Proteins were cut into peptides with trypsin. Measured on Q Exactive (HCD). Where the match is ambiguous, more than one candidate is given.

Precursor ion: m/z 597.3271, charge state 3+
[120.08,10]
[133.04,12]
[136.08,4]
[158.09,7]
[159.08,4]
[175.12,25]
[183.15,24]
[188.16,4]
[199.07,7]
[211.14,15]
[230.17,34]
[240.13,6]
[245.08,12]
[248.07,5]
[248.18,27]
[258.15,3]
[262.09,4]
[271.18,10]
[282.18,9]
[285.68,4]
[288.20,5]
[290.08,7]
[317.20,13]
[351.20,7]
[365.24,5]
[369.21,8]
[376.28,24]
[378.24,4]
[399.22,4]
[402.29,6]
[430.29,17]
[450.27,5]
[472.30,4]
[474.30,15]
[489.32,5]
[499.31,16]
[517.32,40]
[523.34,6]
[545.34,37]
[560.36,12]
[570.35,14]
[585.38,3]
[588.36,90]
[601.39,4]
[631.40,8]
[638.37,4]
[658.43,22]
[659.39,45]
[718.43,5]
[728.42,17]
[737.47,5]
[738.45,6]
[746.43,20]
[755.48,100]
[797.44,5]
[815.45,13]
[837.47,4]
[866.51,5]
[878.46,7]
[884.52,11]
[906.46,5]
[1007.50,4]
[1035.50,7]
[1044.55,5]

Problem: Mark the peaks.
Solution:
ion	m/z
y7	755.48
b4	588.36
b5	659.39
b3	517.32
y5	545.34
intact tag	230.17
y1	175.12
internal-PL-CO	183.15
y6	658.43
b6	746.43
b6-H2O	728.42
b2	430.29
b3-H2O	499.31
internal-PL	211.14
y4	474.30
b4-H2O	570.35
b1	317.20
C(cam) immonium	133.04
a4	560.36
y8	884.52
y2-NH3	271.18
internal-PLA	282.18
internal-PLAS	369.21
a5	631.40
y1-NH3	158.09
a7	878.46
b8	1035.50
internal-C(cam)E	290.08
y7-NH3	738.45
a2	402.29
internal-ASV-H2O	240.13
y7-H2O	737.47
b7	906.46
y8-H2O	866.51
y9	1044.55
y2	288.20
a3	489.32
internal-SC(cam)	248.07
a6	718.43
y7++	378.24
a8	1007.50
internal-C(cam)E-CO	262.09
internal-SA	159.08
internal-ASV	258.15

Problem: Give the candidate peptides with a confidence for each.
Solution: (tmt)-SLSAASC(cam)EPLASVLR, confident, 99%

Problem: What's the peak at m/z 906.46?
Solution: The ion observed at m/z 906.46 is b7. It represents the first 7 residues (SLSAASC), charge 1+.

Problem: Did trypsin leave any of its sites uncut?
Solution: Zero.

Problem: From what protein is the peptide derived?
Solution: Ribonuclease inhibitor (RNH1, P13489), residues 153 to 167.

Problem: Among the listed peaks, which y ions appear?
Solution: y1, y2, y4, y5, y6, y7, y8 and y9.